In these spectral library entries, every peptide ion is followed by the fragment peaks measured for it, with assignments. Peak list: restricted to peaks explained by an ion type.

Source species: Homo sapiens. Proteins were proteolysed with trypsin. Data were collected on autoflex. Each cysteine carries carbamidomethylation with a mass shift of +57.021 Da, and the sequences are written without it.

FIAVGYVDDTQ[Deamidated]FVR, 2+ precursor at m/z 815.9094
233.1630, Intensität 49 (a2); 261.1617, Intensität 9 (b2); 332.1936, Intensität 72 (b3);
431.2679, Intensität 12 (b4); 488.2873, Intensität 9 (b5); 550.3008, Intensität 15 (y4);
623.3549, Intensität 21 (a6); 650.3126, Intensität 9 (y11++); 651.3465, Intensität 19 (b6);
685.8373, Intensität 21 (y12++); 742.3801, Intensität 8 (y13++); 766.3688, Intensität 13 (y6);
806.9000, Intensität 11 (parent-H2O++); 807.4036, Intensität 15 (parent-NH3++); 881.4040, Intensität 78 (y7);
980.4658, Intensität 100 (b9); 1143.5331, Intensität 52 (y9); 1200.5612, Intensität 95 (y10);
1299.6300, Intensität 20 (y11); 1370.6810, Intensität 32 (y12)
Reliability: 0.95

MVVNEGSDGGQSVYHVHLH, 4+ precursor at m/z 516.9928
231.1145, Intensität 22 (b2); 269.1588, Intensität 19 (y2); 321.6758, Intensität 16 (y5++);
343.1620, Intensität 28 (int(VNE)); 403.2067, Intensität 61 (y6++); 406.2208, Intensität 14 (y3);
444.2239, Intensität 63 (b4); 487.2774, Intensität 18 (y4-H2O); 496.2543, Intensität 76 (y8++);
551.2821, Intensität 15 (y9-H2O++); 579.7935, Intensität 13 (y10-H2O++); 588.7970, Intensität 44 (y10++);
617.3045, Intensität 75 (y11++); 642.3456, Intensität 61 (y5); 674.8249, Intensität 65 (y12++);
699.3074, Intensität 13 (b7-H2O); 709.8267, Intensität 26 (y13-NH3++); 718.3337, Intensität 52 (y13++);
737.8349, Intensität 25 (y14-H2O++); 805.4088, Intensität 100 (y6); 811.3607, Intensität 16 (y15++);
904.4785, Intensität 39 (y7); 991.5008, Intensität 26 (y8); 992.5103, Intensität 27 (y8 isotope)
Reliability: 0.99

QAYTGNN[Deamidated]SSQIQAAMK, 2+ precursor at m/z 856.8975
200.1021, Intensität 14 (b2); 336.1526, Intensität 12 (int(AYT)); 363.1617, Intensität 34 (b3);
420.2310, Intensität 38 (y4); 446.2023, Intensität 15 (b4-H2O); 447.1881, Intensität 16 (b4-NH3);
464.2129, Intensität 14 (b4); 503.2229, Intensität 15 (b5-H2O); 548.2865, Intensität 42 (y5);
596.7867, Intensität 13 (y11++); 616.7727, Intensität 18 (y12-NH3++); 635.2877, Intensität 18 (b6);
661.3624, Intensität 28 (y6); 675.8154, Intensität 18 (y13++); 750.3105, Intensität 13 (b7);
757.3545, Intensität 34 (y14++); 789.4168, Intensität 12 (y7); 820.3107, Intensität 14 (b8-NH3);
847.8942, Intensität 100 (parent-H2O++); 876.4543, Intensität 19 (y8); 1078.5182, Intensität 24 (y10);
1175.5314, Intensität 11 (y11-NH3); 1249.5690, Intensität 36 (y12); 1350.6080, Intensität 18 (y13)
Reliability: 0.95